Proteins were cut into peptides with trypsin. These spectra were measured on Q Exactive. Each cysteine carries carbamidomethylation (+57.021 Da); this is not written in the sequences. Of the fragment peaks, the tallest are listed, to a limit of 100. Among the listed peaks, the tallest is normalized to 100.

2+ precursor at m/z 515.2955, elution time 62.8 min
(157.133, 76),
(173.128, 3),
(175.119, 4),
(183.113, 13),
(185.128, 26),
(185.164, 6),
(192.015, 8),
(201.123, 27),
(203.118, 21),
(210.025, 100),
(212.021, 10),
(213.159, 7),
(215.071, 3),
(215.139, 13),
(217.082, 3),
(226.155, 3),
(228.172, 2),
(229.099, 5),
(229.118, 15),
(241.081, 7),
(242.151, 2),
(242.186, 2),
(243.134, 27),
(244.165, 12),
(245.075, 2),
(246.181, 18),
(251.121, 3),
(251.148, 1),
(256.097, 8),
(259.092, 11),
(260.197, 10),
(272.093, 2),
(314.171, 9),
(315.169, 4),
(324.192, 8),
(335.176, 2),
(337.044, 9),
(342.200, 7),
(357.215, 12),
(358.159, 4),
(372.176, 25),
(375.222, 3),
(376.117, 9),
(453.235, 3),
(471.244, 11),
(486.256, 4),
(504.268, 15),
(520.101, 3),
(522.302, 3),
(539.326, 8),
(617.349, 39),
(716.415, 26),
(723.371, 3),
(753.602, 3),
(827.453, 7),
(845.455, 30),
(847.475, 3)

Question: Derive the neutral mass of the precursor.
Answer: Take the m/z, subtract 1.00728, multiply what remains by 2, and you get 1028.576 Da.

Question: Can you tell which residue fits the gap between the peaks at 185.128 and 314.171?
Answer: It works out to 129.043, which fits glutamate (E) (residue mass 129.043).

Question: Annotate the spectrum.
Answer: 157.133 -> a2, 185.128 -> b2, 228.172 -> y2-H2O, 246.181 -> y2, 314.171 -> b3, 324.192 -> int LEV-H2O, 342.200 -> int LEV, 357.215 -> y3-H2O, 358.159 -> int EEV, 372.176 -> int LEE, 375.222 -> y3, 471.244 -> int EVLE, 486.256 -> y4-H2O, 504.268 -> y4, 617.349 -> y5, 716.415 -> y6, 827.453 -> y7-H2O, 845.455 -> y7

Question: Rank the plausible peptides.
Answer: ALEVLEEVK
Posterior probability: 99%

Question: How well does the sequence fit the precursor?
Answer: The error is +1.0 ppm, given a calculated m/z of 515.2950.

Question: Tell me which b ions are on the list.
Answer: b2 and b3.